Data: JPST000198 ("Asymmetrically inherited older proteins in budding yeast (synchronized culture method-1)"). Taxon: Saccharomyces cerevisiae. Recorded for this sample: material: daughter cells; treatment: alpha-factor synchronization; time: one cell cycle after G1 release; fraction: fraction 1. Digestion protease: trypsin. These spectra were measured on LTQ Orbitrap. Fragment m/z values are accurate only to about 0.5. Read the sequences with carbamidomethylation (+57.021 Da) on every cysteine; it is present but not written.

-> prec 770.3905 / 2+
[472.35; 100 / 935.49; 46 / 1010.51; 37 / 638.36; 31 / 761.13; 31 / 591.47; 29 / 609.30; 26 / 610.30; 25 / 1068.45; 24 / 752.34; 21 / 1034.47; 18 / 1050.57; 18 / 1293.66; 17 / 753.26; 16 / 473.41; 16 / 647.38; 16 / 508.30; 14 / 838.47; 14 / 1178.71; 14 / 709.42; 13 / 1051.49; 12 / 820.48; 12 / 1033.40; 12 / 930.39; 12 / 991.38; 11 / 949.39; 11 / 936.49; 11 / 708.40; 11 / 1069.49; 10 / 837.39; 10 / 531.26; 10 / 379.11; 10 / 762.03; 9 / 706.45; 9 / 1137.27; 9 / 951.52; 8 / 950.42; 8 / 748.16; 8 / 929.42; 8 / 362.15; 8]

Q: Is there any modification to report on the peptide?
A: Yes, it has a heavy SILAC label on R14.

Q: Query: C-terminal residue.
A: Arginine (R).

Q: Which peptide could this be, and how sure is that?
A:
1. FVDGSVDNDLPISR(+6) - 99%

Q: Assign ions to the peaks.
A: {"591.47": "y5", "706.45": "y6", "820.48": "y7", "935.49": "y8", "1178.71": "y11", "1293.66": "y12", "647.38": "y12^2", "362.15": "b3", "949.39": "b9", "638.36": "y12-H2O^2", "1034.47": "y9 or a10", "761.13": "precursor-H2O^2", "936.49": "y8 13C", "950.42": "b9 13C"}

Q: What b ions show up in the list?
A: b3 and b9.

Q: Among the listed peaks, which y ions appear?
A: y5, y6, y7, y8, y11 and y12.

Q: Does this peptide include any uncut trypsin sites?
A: The peptide contains none.